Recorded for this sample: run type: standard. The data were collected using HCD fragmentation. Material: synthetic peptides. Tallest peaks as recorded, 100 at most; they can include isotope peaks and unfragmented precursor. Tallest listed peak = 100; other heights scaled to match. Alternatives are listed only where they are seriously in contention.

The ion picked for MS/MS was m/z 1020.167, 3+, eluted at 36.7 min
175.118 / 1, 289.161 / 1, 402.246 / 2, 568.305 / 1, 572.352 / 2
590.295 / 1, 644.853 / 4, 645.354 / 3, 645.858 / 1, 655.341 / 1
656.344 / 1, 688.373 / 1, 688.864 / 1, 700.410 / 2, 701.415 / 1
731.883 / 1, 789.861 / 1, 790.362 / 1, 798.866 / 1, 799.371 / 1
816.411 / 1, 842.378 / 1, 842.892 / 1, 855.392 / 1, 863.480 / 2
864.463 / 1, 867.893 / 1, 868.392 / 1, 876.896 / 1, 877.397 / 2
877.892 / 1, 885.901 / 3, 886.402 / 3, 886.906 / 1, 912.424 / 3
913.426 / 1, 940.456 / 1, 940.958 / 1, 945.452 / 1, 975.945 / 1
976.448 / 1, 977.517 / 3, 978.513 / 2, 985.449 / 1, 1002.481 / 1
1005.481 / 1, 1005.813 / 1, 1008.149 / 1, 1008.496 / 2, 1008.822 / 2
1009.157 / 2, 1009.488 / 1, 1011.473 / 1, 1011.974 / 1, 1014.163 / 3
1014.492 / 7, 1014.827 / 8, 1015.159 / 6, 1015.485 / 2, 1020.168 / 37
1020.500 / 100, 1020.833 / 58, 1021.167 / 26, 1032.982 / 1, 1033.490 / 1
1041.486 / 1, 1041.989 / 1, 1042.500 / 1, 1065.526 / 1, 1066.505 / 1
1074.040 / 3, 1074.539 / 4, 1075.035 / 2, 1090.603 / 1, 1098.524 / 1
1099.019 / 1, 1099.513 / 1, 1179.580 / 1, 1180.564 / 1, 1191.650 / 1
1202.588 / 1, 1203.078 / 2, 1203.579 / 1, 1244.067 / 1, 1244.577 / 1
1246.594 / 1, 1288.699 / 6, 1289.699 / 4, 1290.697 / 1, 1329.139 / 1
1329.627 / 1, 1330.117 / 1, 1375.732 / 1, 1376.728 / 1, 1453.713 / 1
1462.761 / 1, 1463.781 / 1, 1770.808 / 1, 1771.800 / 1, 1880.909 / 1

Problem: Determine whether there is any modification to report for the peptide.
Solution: Yes, the peptide has carbamidomethylation on C9.

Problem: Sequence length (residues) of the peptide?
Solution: Residues: 29.

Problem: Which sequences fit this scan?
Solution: GPPKSTSPC[Carbamidomethyl]PGISNSESSPTLNYQGILNR
Conf.: 0.99

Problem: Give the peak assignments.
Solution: 175.118 (y1); 289.161 (y2); 402.246 (y3); 572.352 (y5); 700.410 (y6); 863.480 (y7); 977.517 (y8); 1090.603 (y9); 1191.650 (y10); 1288.699 (y11); 644.853 (y11^2); 1375.732 (y12); 688.373 (y12^2); 1462.761 (y13); 731.883 (y13^2); 940.456 (y17^2); 1074.040 (y20^2); 1202.588 (y22^2); 568.305 (b6); 655.341 (b7); 912.424 (b9); 1066.505 (b11); 1179.580 (b12); 590.295 (b12^2); 798.866 (b16^2); 842.378 (b17^2); 1770.808 (b18); 885.901 (b18^2); 1041.486 (b21^2); 1098.524 (b22^2); 1244.067 (b24^2); 1329.139 (b26^2); 1065.526 (y20-NH3^2); 789.861 (b16-H2O^2); 876.896 (b18-H2O^2); 975.945 (b20-H2O^2); 1032.982 (b21-NH3^2); 1014.163 (precursor-H2O^3); 1014.492 (precursor-NH3^3); 1020.168 (precursor^3); 645.354 (y11^2+i); 645.858 (y11^2+2i); 656.344 (b7+i); 701.415 (y6+i); 790.362 (b16-H2O^2+i); 799.371 (b16^2+i); 877.397 (b18-H2O^2+i); 877.892 (b18-H2O^2+2i); 886.402 (b18^2+i); 886.906 (b18^2+2i); 913.426 (b9+i); 940.958 (y17^2+i); 976.448 (b20-H2O^2+i); 978.513 (y8+i); 1014.827 (precursor-NH3^3+i); 1015.159 (precursor-NH3^3+2i); 1015.485 (precursor-NH3^3+3i); 1020.500 (precursor^3+i); 1020.833 (precursor^3+2i); 1021.167 (precursor^3+3i); 1033.490 (b21-NH3^2+i); 1041.989 (b21^2+i); 1042.500 (b21^2+2i); 1074.539 (y20^2+i); 1075.035 (y20^2+2i); 1099.019 (b22^2+i); 1099.513 (b22^2+2i); 1244.577 (b24^2+i); 1289.699 (y11+i); 1290.697 (y11+2i); 1376.728 (y12+i); 1771.800 (b18+i)

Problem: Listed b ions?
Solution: b6, b7, b9, b11, b12, b16, b17, b18, b21, b22, b24 and b26.

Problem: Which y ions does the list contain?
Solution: y1, y2, y3, y5, y6, y7, y8, y9, y10, y11, y12, y13, y17, y20 and y22.

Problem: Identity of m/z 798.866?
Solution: The peak at m/z 798.866 is b16^2: the first 16 residues (GPPKSTSPCPGISNSE), charge 2+.